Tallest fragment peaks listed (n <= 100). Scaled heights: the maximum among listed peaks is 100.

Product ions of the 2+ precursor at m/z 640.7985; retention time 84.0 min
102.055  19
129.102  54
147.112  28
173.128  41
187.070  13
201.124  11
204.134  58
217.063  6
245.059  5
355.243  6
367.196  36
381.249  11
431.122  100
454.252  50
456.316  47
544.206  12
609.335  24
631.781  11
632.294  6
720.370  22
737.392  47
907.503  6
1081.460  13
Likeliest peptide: C(+39.99)TEGLQNKYGK, 75%
Observed mass: 1279.582 Da
Peaks accounted for: 431.122 b4; 204.134 y2; 129.102 y1-18; 454.252 y8^2; 737.392 y6; 367.196 y3; 147.112 y1; 609.335 y5; 720.370 y6-17; 102.055 imm(E); 187.070 int EG; 544.206 b5; 907.503 y8; 217.063 a2; 245.059 b2

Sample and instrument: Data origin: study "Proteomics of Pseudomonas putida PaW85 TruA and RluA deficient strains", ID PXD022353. In terms of species, the sample is from Pseudomonas putida KT2440. Experimental condition: strain: PaW85 (KT2440 isogenic); material: whole cells; genotype: wild type; medium: M9 glucose + casamino acids; time: mid-log phase. The protease used was trypsin. Instrument = LTQ Orbitrap XL.